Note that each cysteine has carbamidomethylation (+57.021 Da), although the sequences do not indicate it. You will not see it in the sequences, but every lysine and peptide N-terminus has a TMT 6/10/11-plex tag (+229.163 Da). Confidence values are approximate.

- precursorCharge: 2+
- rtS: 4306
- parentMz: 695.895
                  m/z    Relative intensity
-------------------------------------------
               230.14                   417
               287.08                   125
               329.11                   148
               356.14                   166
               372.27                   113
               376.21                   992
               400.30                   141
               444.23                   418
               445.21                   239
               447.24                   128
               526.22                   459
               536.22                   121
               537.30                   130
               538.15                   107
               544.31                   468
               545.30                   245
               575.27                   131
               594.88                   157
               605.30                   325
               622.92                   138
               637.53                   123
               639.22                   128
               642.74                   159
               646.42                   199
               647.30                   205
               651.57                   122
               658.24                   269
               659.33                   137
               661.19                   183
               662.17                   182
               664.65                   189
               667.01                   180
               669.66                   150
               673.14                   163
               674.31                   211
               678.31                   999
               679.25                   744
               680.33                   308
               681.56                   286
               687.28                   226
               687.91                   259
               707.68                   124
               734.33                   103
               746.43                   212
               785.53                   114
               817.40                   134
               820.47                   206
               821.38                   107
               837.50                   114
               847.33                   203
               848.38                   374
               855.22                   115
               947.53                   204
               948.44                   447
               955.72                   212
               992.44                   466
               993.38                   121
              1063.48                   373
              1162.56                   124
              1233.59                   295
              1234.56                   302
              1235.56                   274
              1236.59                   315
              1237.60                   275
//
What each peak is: 376.21 = y1 +K | 447.24 = y2 +A | 544.31 = y3 +P | 658.24 = y4 +N | 947.53 = y7 +MAS | 329.11 = b1 +V | 444.23 = b2 +D | 575.27 = b3 +M | 646.42 = b4 +A | 847.33 = b6 +SN | 526.22 = y3-H2O | 659.33 = y4 M+1
Putative peptide: VDMASNPAK
Conf.: 0.99
Close rivals: none
Modifications: only the fixed ones; Intensity explained: 24%; Bonds covered: 8 of 8; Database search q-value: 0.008; Source protein: Tenascin (Tnc, Q80YX1); Position in protein: 878-886; Precursor neutral mass: 1389.775 Da

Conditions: Organism(s): Mus musculus. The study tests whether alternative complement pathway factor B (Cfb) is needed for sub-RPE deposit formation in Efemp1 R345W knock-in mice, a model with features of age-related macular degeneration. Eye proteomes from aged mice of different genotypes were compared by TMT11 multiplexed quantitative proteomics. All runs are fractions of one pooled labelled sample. The protein sample was treated with trypsin for digestion. Spectra were recorded on Orbitrap Fusion Lumos using CID fragmentation. Low-resolution MS/MS; allow 0.5 m/z on fragment masses.